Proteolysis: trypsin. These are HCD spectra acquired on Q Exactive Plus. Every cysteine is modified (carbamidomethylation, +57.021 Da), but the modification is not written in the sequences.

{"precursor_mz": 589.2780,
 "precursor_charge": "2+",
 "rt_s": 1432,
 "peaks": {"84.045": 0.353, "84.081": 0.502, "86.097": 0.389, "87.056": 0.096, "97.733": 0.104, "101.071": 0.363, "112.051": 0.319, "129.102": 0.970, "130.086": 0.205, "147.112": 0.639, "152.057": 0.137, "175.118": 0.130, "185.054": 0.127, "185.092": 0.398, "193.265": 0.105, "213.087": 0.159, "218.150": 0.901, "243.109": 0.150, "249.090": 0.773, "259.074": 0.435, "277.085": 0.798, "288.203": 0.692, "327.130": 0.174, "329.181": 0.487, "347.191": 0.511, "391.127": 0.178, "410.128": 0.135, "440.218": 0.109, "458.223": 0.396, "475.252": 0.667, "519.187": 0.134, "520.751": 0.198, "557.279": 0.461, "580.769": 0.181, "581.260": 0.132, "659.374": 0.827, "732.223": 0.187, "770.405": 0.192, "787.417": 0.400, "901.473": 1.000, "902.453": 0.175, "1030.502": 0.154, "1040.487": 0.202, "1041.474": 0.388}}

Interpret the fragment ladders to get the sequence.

Taking the precursor at m/z 589.2780 with its charge of 2+, we get a neutral mass of 1176.541 Da.

y series, C-terminal end first, starting from the mass of water plus a proton (19.018):
y1 147.112: +128.094 = K
y2 218.150: +71.038 = A
y3 347.191: +129.041 = E
y4 475.252: +128.061 = Q
y6 659.374: +184.122 = possibly A + L/I (order not shown)
y7 787.417: +128.043 = Q
y8 901.473: +114.056 = N
y9 1030.502: +129.029 = E
MH+ minus the last y ion: 147.05 = M(+15.99)

b ladder as read from the N-terminus, with a proton (1.007) as the base:
b2 277.085: +276.078 = possibly E + M(+15.99) (order not shown)
b3 391.127: +114.042 = N
b4 519.187: +128.060 = Q

So far the sequence reads M(ox)ENQ<gap 184.122>QEAK, with masses in place of the unread parts.

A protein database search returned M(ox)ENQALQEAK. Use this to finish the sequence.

AL accounts for the 184.122 gap (calc. 184.121).
Its calculated mass is 1176.544 Da, and the precursor gives 1176.541.

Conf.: 99%
Matched peaks:
immonium E-H2O 84.045
immonium K-NH3 84.081
immonium L/I 86.097
immonium N 87.056
immonium Q 101.071
y1-H2O 129.102
y1-NH3 130.086
y1 147.112
b2-CH4SO 213.087
y2 218.150
int(NQ) 243.109
a2 249.090
b2-H2O 259.074
b2 277.085
b3-CH4SO 327.130
y3-H2O 329.181
y3 347.191
b3 391.127
y4-NH3 458.223
y4 475.252
b4 519.187
precursor-CH4SO^2 557.279
precursor-NH3^2 580.769
y6 659.374
y7-NH3 770.405
y7 787.417
y8 901.473
y9 1030.502